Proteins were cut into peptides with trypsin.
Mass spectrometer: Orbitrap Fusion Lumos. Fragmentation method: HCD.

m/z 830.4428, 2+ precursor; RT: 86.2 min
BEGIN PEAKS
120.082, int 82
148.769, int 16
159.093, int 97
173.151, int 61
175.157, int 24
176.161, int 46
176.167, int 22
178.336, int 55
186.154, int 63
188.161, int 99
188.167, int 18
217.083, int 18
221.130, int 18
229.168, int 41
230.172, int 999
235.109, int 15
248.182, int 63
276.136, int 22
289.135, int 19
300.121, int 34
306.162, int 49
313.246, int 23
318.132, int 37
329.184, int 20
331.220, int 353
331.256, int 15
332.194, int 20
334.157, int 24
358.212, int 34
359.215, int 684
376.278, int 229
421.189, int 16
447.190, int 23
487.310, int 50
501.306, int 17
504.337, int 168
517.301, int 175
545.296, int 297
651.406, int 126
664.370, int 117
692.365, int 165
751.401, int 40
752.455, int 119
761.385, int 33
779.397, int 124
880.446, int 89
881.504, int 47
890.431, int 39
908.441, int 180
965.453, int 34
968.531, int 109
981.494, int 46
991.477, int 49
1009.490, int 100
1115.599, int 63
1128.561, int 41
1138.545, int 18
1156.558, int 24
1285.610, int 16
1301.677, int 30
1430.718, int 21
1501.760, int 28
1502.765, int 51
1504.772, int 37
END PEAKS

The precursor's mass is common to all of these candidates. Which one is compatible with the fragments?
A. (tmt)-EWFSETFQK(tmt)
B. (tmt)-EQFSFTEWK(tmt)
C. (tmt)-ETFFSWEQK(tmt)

Answer: A

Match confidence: 99%
Fragment ions: imm. F 120.082, imm. W 159.093, internal SE 217.083, tag ion 230.172, internal FS 235.109, internal FQ 276.136, internal SET-H2O 300.121, internal WF-CO 306.162, internal SET 318.132, a1 331.220, internal WF 334.157, b1 359.215, y1 376.278, internal WFS 421.189, y2-NH3 487.310, y2 504.337, a2 517.301, b2 545.296, y3 651.406, a3 664.370, b3 692.365, a4 751.401, y4 752.455, b4-H2O 761.385, b4 779.397, a5 880.446, y5 881.504, b5-H2O 890.431, b5 908.441, y6 968.531, a6 981.494, b6-H2O 991.477, b6 1009.490, y7 1115.599, a7 1128.561, b7-H2O 1138.545, b7 1156.558, y8 1301.677